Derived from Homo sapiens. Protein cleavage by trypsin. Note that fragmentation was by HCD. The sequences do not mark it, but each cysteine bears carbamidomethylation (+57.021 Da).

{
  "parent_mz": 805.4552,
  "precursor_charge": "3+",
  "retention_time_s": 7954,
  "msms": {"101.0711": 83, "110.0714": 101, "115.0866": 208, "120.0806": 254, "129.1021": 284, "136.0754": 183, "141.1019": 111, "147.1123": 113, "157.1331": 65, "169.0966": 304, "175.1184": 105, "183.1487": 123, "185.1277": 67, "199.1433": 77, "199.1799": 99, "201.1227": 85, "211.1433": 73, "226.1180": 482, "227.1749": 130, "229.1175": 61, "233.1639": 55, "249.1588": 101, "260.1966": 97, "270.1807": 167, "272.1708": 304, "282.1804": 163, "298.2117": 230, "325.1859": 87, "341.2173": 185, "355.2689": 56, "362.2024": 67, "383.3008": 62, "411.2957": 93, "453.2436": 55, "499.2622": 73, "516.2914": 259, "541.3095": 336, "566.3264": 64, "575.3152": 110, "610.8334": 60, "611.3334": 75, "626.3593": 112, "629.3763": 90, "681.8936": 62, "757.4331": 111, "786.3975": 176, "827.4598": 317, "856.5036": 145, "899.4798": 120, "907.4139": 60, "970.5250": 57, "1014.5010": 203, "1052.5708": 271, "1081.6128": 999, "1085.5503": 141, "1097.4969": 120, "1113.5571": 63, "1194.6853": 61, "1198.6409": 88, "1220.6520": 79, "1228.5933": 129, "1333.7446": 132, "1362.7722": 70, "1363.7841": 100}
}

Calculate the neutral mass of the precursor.
Applying (m/z − 1.00728) × 3 yields 2413.344 Da.

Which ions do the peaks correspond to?
175.1184 y_1 | 272.1708 y_2 | 516.2914 y_4 | 629.3763 y_5 | 757.4331 y_6 | 856.5036 y_7 | 1081.6128 y_9 | 541.3095 y_9(2+) | 1194.6853 y_10 | 681.8936 y_12(2+) | 827.4598 b_8 | 1052.5708 b_10 | 575.3152 b_11(2+) | 1220.6520 b_12 | 610.8334 b_12(2+) | 1333.7446 b_13 | 499.2622 y_4-17 | 141.1019 internal AP-28 | 157.1331 internal AL-28 | 169.0966 internal AP | 183.1487 internal LP-28 | 185.1277 internal AL | 199.1799 internal LL-28 | 211.1433 internal LP | 226.1180 internal PQ | 227.1749 internal LL | 282.1804 internal PAL | 298.2117 internal ALL | 325.1859 internal PQV | 341.2173 internal VQI | 453.2436 internal PQVQ | 566.3264 internal PQVQI | 101.0711 imm(Q) | 120.0806 imm(F) | 611.3334 b_12(2+) isotope

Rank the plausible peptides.
KALLQDSAPQPALPQVQIPFPR
Assignment confidence: 99%
Competing matches: none

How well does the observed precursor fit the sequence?
m/z calculated: 805.4567. Resulting error: -1.8 ppm.